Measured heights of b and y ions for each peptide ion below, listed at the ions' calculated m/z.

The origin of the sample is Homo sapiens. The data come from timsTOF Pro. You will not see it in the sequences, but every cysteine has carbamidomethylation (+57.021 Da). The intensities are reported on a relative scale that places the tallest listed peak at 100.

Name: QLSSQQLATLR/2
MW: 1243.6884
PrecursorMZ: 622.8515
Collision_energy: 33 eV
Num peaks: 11
288.2030 63 y2
329.1819 68 b3
389.2507 69 y3
460.2878 100 y4
544.2725 50 b5
573.3719 38 y5
701.4305 40 y6
829.4890 45 y7
916.5211 46 y8
1003.5531 85 y9
1116.6372 28 y10

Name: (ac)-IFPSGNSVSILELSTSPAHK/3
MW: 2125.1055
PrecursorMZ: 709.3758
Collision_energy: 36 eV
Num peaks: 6
598.3377 62 y11²⁺
658.3195 72 b6
691.3879 67 y13²⁺
863.9521 100 y17²⁺
931.4520 77 b9
1381.7686 45 y13

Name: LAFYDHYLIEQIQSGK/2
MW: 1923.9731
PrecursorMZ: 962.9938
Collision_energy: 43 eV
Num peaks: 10
332.1969 100 b3
495.2602 47 b4
610.2872 61 b5
660.3675 50 y6
747.3461 52 b6
789.4101 75 y7
902.4942 50 y8
910.4094 66 b7
1015.5782 40 y9
1136.5775 42 b9

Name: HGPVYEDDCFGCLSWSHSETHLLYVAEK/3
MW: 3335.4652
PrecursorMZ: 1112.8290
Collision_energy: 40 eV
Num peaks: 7
554.2722 58 b5
609.3243 40 y5
798.3417 61 b7
972.5513 36 y8
1059.0096 87 y18²⁺
1212.5592 100 y20²⁺
1251.4973 90 b21²⁺

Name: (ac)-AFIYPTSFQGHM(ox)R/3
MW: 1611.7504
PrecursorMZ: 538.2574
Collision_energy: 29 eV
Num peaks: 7
230.1103 78 y3²⁺
620.2824 85 y10²⁺
644.2933 71 y5
646.3090 39 b11²⁺
750.3586 84 y12²⁺
822.4033 71 b7
878.3937 100 y7

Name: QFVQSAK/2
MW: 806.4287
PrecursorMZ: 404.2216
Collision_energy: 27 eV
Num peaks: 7
218.1499 77 y2
305.1819 71 y3
375.2027 71 b3
433.2405 68 y4
532.3090 100 y5
661.3304 66 b6
679.3774 52 y6

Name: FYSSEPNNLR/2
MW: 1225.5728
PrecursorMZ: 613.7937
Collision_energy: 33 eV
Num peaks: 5
613.3416 100 y5
742.3842 83 y6
829.4163 13 y7
916.4483 90 y8
1079.5116 70 y9

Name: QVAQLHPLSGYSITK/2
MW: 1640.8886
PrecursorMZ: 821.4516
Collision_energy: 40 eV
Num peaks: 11
361.2445 55 y3
427.2299 80 b4
540.3140 70 b5
611.3399 54 y5
677.3729 58 b6
755.3934 66 y7
774.4257 80 b7
965.5302 70 y9
1102.5891 62 y10
1414.7689 34 y13
1495.7904 100 b14

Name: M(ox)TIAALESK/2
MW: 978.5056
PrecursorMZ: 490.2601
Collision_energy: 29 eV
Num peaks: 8
234.1448 69 y2
362.1744 33 b3
363.1874 100 y3
476.2715 45 y4
547.3086 70 y5
618.3457 34 y6
731.4298 50 y7
832.4775 31 y8

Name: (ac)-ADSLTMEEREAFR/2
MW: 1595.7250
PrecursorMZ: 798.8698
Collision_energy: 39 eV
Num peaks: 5
322.1874 86 y2
393.2245 100 y3
522.2671 76 y4
1075.4724 85 b9
1275.5521 27 b11

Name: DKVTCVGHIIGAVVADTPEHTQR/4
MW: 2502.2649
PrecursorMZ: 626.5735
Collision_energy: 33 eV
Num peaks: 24
343.1976 74 b3
404.2252 56 y3
434.7172 67 y7²⁺
505.7580 20 b9²⁺
541.2841 100 y4
626.3293 70 b12²⁺
626.8177 89 y11²⁺
670.3267 94 y5
675.8635 56 b13²⁺
690.8469 54 y13²⁺
747.3890 55 y14²⁺
760.3658 63 b7
767.3795 69 y6
868.4272 35 y7
897.4247 68 b8
917.4800 61 b18²⁺
950.5054 64 y18²⁺
983.4541 16 y8
1010.5088 56 b9
1054.4912 70 y9
1153.5596 75 y10
1180.6143 7 b11
1252.6281 27 y11
1380.6866 37 y13

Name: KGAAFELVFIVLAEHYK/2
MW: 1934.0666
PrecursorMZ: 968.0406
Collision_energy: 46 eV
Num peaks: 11
475.2664 100 b5
604.3090 17 b6
647.3148 27 y5
717.3930 62 b7
760.3988 61 y6
816.4614 62 b8
859.4672 46 y7
963.5298 24 b9
972.5513 30 y8
1076.6139 32 b10
1331.7722 56 y11

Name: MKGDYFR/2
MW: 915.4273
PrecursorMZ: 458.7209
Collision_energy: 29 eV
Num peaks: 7
317.1642 7 b3
322.1874 14 y2
432.1911 14 b4
485.2507 100 y3
600.2776 25 y4
657.2991 46 y5
785.3940 57 y6